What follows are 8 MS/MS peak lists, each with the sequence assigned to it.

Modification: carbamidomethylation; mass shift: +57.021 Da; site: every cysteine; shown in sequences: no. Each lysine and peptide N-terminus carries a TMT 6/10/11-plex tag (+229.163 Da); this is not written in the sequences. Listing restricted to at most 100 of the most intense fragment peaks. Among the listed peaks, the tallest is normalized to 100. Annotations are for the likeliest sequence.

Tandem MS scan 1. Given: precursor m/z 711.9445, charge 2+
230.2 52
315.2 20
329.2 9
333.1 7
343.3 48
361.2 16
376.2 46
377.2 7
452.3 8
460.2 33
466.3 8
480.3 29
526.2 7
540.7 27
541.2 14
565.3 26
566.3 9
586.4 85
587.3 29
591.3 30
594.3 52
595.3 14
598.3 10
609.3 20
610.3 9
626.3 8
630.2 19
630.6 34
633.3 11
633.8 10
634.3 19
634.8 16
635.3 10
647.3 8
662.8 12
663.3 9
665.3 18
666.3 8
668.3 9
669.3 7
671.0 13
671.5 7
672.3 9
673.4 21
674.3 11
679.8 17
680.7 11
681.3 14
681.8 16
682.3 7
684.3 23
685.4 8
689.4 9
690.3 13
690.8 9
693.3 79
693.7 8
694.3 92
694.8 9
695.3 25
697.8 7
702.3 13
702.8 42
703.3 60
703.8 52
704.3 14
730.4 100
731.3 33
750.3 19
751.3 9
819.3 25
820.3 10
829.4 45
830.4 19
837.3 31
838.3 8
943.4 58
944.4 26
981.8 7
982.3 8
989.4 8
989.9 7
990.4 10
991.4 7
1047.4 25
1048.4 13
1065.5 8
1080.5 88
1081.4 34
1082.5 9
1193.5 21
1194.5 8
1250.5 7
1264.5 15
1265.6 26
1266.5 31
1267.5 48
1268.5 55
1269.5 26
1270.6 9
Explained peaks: 376.2 [y1 +K], 586.4 [y3 +PL], 673.4 [y4 +S], 730.4 [y5 +G], 829.4 [y6 +V], 943.4 [y7 +N], 1080.5 [y8 +H], 540.7 [y8++], 343.3 [b1 +I], 480.3 [b2 +H], 594.3 [b3 +N], 693.3 [b4 +V], 750.3 [b5 +G], 837.3 [b6 +S], 819.3 [b6-H2O], 315.2 [a1], 452.3 [a2], 665.3 [a4], 703.3 [precursor-H2O++], 703.8 [precursor-NH3++], 377.2 [y1 isotope], 587.3 [y3 isotope], 595.3 [b3 isotope], 674.3 [y4 isotope], 731.3 [y5 isotope], 751.3 [b5 isotope], 820.3 [b6-H2O isotope], 830.4 [y6 isotope], 838.3 [b6 isotope], 944.4 [y7 isotope], 1081.4 [y8 isotope]
Potential peptides:
1. IHNVGSPLK, 99%
PTMs: only the fixed ones | Matched intensity: 49%

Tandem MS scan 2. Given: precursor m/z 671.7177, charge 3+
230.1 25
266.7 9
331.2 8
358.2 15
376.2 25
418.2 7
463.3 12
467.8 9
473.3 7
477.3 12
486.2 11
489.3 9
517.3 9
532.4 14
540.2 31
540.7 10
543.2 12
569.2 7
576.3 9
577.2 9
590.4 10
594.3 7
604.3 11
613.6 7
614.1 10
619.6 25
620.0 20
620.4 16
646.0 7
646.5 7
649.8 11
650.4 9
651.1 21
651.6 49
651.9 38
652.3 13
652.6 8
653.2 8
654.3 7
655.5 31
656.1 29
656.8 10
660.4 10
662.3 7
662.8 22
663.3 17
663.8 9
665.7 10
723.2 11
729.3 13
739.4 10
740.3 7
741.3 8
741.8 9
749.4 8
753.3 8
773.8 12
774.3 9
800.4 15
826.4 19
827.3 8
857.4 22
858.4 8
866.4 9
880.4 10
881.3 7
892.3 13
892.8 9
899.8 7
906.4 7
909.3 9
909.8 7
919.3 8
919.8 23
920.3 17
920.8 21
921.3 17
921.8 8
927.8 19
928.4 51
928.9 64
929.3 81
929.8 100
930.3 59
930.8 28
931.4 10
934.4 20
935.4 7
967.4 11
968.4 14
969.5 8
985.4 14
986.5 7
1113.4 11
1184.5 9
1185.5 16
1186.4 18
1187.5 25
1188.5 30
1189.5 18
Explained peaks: 532.4 [y2 +KR], 331.2 [y3++ +E], 540.2 [y7++], 467.8 [b4++], 741.3 [b9++], 920.3 [b10++ +K]
Potential peptides:
1. AKFESMAEEKR, 90%
PTMs: only the fixed ones | Matched intensity: 5%

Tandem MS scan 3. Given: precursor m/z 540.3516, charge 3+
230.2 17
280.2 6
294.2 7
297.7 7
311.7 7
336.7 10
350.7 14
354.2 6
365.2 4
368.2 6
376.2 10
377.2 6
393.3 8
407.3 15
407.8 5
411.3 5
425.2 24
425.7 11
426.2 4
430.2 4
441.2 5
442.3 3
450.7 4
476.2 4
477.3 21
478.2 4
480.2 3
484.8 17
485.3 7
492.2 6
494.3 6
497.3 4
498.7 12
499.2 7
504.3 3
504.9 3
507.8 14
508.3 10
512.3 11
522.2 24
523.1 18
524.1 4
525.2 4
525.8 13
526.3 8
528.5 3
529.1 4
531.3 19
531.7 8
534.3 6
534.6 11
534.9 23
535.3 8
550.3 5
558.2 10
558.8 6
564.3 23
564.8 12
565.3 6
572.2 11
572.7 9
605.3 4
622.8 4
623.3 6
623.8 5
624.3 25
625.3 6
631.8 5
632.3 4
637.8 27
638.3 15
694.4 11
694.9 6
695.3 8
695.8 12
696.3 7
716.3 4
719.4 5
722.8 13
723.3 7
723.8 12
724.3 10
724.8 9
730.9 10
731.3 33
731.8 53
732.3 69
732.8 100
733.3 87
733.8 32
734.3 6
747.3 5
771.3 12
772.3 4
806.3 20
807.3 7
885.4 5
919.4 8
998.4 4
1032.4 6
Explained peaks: 492.2 [y4], 605.3 [y5 +L], 719.4 [y6 +N], 806.3 [y7 +S], 919.4 [y8 +I], 350.7 [b2++ +KI], 407.3 [b3++ +I], 564.3 [b6++ +SNL], 637.8 [b7++ +F], 694.4 [b8++ +L], 722.8 [b9++ +G], 507.8 [b5++ or y9-H2O++], 534.6 [precursor-H2O+++], 807.3 [y7 isotope]
Potential peptides:
1. KIISNLFLGR, 90%
PTMs: only the fixed ones | Matched intensity: 15%

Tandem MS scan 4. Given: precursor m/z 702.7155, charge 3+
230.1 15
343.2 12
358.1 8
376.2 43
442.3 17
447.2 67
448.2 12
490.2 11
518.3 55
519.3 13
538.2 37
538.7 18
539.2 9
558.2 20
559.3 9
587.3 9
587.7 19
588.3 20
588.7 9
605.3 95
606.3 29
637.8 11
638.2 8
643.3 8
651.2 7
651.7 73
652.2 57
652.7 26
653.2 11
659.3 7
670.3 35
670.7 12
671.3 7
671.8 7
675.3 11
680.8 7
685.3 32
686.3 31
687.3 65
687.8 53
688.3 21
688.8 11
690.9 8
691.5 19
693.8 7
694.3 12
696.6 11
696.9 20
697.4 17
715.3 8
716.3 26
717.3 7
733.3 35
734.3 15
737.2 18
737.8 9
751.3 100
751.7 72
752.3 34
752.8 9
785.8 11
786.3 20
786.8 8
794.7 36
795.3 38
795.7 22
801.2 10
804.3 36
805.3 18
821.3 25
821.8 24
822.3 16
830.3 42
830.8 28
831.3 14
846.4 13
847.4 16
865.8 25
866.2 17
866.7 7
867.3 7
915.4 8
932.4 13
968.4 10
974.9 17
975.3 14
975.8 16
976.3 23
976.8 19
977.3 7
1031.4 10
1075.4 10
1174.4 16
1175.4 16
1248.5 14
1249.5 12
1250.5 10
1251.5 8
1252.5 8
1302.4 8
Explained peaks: 376.2 [y1 +K], 447.2 [y2 +A], 518.3 [y3 +A], 605.3 [y4 +S], 733.3 [y5 +Q], 804.3 [y6 +A], 932.4 [y7 +Q], 659.3 [b3 +SRW], 1075.4 [b7], 538.2 [b7++], 587.7 [b8++ +V], 651.7 [b9++ +Q], 687.3 [b10++ +A], 751.3 [b11++ +Q], 795.3 [b12++ +S], 830.3 [b13++ +A], 865.8 [b14++ +A], 587.3 [y4-H2O], 696.9 [precursor-H2O+++], 448.2 [y2 isotope], 519.3 [y3 isotope], 606.3 [y4 isotope], 734.3 [y5 isotope], 805.3 [y6 isotope]
Potential peptides:
1. SRWETGEVQAQSAAK, 99%
PTMs: only the fixed ones | Matched intensity: 41%

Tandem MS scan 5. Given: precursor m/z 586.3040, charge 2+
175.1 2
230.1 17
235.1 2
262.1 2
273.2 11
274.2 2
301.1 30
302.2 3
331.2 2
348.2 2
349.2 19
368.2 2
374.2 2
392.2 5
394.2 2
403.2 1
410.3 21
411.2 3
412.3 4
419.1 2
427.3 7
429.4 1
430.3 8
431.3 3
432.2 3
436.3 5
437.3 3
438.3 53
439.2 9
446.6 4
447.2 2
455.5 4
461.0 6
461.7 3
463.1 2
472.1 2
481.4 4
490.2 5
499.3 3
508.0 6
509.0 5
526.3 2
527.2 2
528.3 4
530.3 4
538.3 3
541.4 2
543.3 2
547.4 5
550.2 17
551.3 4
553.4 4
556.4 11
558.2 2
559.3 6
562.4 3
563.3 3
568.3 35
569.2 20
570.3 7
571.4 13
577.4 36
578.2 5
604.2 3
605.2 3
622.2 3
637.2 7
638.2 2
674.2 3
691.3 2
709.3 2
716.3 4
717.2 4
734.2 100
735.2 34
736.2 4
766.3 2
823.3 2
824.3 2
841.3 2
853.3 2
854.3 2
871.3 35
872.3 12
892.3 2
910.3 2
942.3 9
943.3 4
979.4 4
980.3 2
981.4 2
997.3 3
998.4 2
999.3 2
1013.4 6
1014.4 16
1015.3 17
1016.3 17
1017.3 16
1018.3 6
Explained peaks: 175.1 [y1 +R], 262.1 [y2 +S], 349.2 [y3 +S], 463.1 [y5 +GG], 550.2 [y6 +S], 637.2 [y7 +S], 734.2 [y8 +P], 871.3 [y9 +H], 301.1 [b1 +A], 438.3 [b2 +H], 622.2 [b4 +PS], 709.3 [b5 +S], 823.3 [b7 +GG], 910.3 [b8 +S], 716.3 [y8-H2O], 604.2 [b4-H2O], 691.3 [b5-H2O], 979.4 [b9-H2O], 273.2 [a1], 410.3 [a2], 577.4 [precursor-H2O++], 439.2 [b2 isotope], 551.3 [y6 isotope], 638.2 [y7 isotope], 735.2 [y8 isotope], 872.3 [y9 isotope], 980.3 [b9-H2O isotope]
Potential peptides:
1. AHPSSGGSSR, 99%
PTMs: only the fixed ones | Matched intensity: 53% | Protein: Phosphopentomutase (PGM2, Q96G03) | Location: 109-118

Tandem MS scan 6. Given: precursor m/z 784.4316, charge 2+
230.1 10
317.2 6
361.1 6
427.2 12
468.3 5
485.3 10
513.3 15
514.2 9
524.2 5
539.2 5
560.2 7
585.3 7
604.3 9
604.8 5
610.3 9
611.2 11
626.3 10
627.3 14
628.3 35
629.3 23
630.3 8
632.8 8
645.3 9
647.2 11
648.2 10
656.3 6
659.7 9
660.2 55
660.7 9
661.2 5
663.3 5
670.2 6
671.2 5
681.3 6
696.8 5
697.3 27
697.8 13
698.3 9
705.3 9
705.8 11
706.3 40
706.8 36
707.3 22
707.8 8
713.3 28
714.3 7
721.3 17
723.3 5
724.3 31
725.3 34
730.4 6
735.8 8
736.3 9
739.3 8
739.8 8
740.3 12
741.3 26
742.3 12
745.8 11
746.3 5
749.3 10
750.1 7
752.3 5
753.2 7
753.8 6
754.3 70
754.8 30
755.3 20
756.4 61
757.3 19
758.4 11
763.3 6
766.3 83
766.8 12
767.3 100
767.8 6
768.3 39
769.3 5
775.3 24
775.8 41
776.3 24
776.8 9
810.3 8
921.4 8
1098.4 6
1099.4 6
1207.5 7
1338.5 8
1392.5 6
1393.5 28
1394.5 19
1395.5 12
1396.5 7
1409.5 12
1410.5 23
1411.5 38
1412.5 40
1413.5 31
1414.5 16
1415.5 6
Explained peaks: 361.1 [y3 +GER], 560.2 [y5 +AQ], 647.2 [y6 +S], 810.3 [y7 +Y], 921.4 [b4], 741.3 [b3-NH3], 730.4 [a3], 775.8 [precursor-H2O++], 742.3 [b3-NH3 isotope]
Potential peptides:
1. GNKYSAQGER, 90%
PTMs: only the fixed ones | Matched intensity: 8%

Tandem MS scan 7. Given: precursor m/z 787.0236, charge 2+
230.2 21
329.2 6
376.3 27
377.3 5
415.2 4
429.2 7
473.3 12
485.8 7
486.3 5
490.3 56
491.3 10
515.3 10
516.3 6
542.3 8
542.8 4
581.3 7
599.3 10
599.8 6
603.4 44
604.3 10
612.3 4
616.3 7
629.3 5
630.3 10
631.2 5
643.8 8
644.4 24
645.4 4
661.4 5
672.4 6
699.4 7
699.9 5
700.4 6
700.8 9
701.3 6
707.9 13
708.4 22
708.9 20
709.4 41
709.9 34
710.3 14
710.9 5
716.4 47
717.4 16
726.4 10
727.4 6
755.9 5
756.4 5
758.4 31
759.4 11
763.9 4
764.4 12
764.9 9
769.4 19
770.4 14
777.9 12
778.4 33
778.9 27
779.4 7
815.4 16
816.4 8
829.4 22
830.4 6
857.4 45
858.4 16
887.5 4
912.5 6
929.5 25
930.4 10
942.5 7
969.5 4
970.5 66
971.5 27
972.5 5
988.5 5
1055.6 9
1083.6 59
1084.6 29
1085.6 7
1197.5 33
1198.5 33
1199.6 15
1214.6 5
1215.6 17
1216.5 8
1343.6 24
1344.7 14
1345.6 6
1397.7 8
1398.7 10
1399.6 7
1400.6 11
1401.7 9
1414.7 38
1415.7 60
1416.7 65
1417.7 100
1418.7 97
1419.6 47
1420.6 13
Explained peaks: 376.3 [y1 +K], 490.3 [y2 +N], 603.4 [y3 +I], 716.4 [y4 +L], 815.4 [y5 +V], 929.5 [y6 +N], 643.8 [y7++ +K], 644.4 [b2 +GK], 758.4 [b3 +N], 857.4 [b4 +V], 970.5 [b5 +L], 1083.6 [b6 +I], 1197.5 [b7 +N], 599.3 [b7++], 473.3 [y2-NH3], 699.4 [y4-NH3], 912.5 [y6-NH3], 616.3 [a2], 829.4 [a4], 942.5 [a5], 778.4 [precursor-H2O++], 377.3 [y1 isotope], 491.3 [y2 isotope], 604.3 [y3 isotope], 645.4 [b2 isotope], 717.4 [y4 isotope], 759.4 [b3 isotope], 816.4 [y5 isotope], 858.4 [b4 isotope], 930.4 [y6 isotope], 971.5 [b5 isotope], 1084.6 [b6 isotope]
Potential peptides:
1. GKNVLINK, 99%
PTMs: only the fixed ones | Matched intensity: 41%

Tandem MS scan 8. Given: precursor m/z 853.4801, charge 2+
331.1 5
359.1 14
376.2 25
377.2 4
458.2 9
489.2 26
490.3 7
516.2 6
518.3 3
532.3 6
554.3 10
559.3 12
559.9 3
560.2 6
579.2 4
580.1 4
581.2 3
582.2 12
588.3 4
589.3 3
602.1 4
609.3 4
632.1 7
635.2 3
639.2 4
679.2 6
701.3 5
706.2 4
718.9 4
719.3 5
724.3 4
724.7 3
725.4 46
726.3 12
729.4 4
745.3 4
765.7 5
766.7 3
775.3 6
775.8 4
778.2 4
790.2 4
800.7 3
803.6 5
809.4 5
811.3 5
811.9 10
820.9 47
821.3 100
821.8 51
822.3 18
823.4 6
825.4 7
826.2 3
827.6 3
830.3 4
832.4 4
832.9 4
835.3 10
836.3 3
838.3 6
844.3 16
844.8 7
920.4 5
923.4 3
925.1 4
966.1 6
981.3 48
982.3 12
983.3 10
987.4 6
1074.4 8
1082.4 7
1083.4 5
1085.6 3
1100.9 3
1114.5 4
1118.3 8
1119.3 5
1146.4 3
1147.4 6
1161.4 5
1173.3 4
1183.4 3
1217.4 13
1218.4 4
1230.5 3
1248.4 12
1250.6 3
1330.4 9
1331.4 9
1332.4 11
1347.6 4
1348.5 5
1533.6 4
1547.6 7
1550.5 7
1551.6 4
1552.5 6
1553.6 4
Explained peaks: 376.2 [y1 +K], 489.2 [y2 +I], 588.3 [y3 +V], 725.4 [y4 +H], 987.4 [y6 +FD], 1074.4 [y7 +S], 1161.4 [y8 +S], 1248.4 [y9 +S], 1347.6 [y10 +V], 359.1 [b1 +E], 458.2 [b2 +V], 632.1 [b4 +SS], 719.3 [b5 +S], 981.3 [b7 +FD], 1118.3 [b8 +H], 1217.4 [b9 +V], 1330.4 [b10 +I], 1230.5 [y9-H2O], 701.3 [b5-H2O], 331.1 [a1], 844.3 [precursor-H2O++], 377.2 [y1 isotope], 490.3 [y2 isotope], 726.3 [y4 isotope], 982.3 [b7 isotope], 1119.3 [b8 isotope], 1218.4 [b9 isotope], 1331.4 [b10 isotope]
Potential peptides:
1. EVSSSFDHVIK, 99%
PTMs: only the fixed ones | Matched intensity: 37% | Protein: Mitochondrial carrier homolog 2 (MTCH2, Q9Y6C9) | Location: 112-122

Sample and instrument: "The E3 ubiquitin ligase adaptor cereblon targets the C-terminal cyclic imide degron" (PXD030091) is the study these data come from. The study covers Homo sapiens and Bos taurus. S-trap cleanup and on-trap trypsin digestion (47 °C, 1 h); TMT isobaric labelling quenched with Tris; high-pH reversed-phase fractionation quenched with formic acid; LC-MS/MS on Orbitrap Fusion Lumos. Sample conditions: strain: MM.1S; material: cells. Protease for the digest: trypsin. For these measurements the instrument was Orbitrap Fusion Lumos and fragmentation was done by CID. The fragment scans are low resolution (about ±0.5 m/z).